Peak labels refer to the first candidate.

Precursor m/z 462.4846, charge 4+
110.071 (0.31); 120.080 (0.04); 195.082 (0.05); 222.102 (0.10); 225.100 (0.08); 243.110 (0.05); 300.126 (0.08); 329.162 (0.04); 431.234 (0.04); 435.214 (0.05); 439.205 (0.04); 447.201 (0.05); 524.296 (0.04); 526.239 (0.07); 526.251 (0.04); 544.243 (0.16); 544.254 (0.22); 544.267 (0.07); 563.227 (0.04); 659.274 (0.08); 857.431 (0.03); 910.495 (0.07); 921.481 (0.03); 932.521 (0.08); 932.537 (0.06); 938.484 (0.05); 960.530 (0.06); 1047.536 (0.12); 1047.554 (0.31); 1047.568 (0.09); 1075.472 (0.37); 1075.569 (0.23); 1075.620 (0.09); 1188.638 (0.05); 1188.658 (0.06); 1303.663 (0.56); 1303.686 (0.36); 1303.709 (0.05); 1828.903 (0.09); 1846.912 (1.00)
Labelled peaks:
243.110  y2 +HS
300.126  y3 +G
447.201  y4 +F
544.254  y5 +P
659.274  y6 +D
329.162  b3 +DGR
938.484  b8
1075.569  b9 +H
1188.638  b10 +I
1303.663  b11 +D
435.214  b11+++
225.100  y2-H2O
526.239  y5-H2O
857.431  y15-H2O++
921.481  b8-NH3
910.495  a8
1047.554  a9
1846.912  precursor
439.205  internal-PFGH
110.071  imm(H)
120.080  imm(F)
First choice: DGRPRVAWHIDPFGHS (99%)
Mods: none
Calculated monoisotopic mass: 1845.9023 Da
Mass error: +3.8 ppm
Bond coverage: 8 of 15
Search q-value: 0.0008
From protein: Lysosomal alpha-mannosidase (MAN2B1, O00754)
Position in protein: 186-201
Taxon: Homo sapiens
Neutral mass: 1845.909 Da
Order not shown by the fragments: D1-R3, P4-W8, H15-S16

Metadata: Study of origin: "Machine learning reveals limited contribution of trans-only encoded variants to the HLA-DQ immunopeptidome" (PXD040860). Sampled organism(s): Homo sapiens. The sample: run type: fraction series; strain: IHW09061; material: HLA-homozygous B lymphoblastoid cells; medium: RPMI with 15% fetal bovine serum and sodium pyruvate; extract: HLA-DQ-bound peptides (SPVL3 antibody affinity eluate); fraction: RP-HPLC fraction 21. The samples were not digested with a protease. MS/MS acquired on TripleTOF 5600.